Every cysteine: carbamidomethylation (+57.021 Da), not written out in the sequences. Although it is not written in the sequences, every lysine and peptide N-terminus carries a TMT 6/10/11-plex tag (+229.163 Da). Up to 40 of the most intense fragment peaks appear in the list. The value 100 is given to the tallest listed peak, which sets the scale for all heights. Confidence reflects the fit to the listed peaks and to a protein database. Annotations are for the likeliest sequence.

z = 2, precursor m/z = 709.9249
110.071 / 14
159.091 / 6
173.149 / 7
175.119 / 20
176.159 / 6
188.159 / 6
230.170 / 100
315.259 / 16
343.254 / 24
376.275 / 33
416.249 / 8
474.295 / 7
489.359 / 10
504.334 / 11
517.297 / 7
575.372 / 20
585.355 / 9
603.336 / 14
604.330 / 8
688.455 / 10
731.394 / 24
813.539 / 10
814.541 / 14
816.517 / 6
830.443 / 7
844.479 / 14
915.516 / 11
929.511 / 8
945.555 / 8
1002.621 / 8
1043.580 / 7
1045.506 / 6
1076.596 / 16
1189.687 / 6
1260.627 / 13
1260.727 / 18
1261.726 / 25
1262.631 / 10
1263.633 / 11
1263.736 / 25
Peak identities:
230.170,cleaved tag
315.259,a1
343.254,b1
376.275,y1
474.295,b2
504.334,y2
575.372,y3
603.336,b3
688.455,y4
731.394,b4
816.517,y5
844.479,b5
915.516,b6
945.555,y6
1043.580,b7
1076.596,y7
Match: IMEQIAQK, probability 99%
Mods: only the fixed ones
Elemental formula: C57[13C]8H113N13[15N]2O17S
Matched intensity: 55%
Bond coverage: 7 of 7
Protein match: Solute carrier family 22 member 1 (Slc22a1, O08966)
Protein positions: 302-309
Neutral mass: 1417.835 Da

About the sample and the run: Origin (species): Mus musculus. Peptides were generated by digestion with trypsin. Instrument: Orbitrap Exploris 240, HCD.